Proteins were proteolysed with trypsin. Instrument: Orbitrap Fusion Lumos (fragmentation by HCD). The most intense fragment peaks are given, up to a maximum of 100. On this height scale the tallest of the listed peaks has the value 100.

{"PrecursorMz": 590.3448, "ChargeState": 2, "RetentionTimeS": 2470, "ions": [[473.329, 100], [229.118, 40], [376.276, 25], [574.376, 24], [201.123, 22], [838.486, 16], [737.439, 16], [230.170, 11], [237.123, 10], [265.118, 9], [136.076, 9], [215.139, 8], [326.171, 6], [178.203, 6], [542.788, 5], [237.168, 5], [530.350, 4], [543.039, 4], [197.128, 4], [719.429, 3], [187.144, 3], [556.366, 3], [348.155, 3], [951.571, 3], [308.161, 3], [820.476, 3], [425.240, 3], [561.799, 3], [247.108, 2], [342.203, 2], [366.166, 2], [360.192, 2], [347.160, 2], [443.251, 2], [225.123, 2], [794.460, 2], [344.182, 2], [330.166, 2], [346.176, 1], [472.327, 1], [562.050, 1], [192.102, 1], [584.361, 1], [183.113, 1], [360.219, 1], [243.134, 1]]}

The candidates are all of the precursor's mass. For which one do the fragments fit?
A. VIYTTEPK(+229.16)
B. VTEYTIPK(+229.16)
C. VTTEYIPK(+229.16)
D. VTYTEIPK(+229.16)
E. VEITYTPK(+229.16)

Option E, VEITYTPK(+229.16). Ion types: b and y; matched: 2 for A, 4 for B, 3 for C, 3 for D and 9 for E.

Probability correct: 99%
Fragment annotation: 473.329 = y2, 229.118 = b2, 376.276 = y1, 574.376 = y3, 201.123 = a2, 838.486 = y5, 737.439 = y4, 230.170 = intact tag, 237.123 = int TY-CO, 265.118 = int TY, 136.076 = Imm-Y, 215.139 = int IT, 326.171 = int EIT-H2O, 197.128 = int IT-H2O, 719.429 = y4-H2O, 187.144 = int IT-CO, 556.366 = y3-H2O, 348.155 = int TYT-H2O, 951.571 = y6, 820.476 = y5-H2O, 425.240 = b4-H2O, 247.108 = int TY-H2O, 342.203 = b3, 366.166 = int TYT, 443.251 = b4, 225.123 = int EI-H2O, 344.182 = int EIT, 360.219 = y4-H2O++, 243.134 = int EI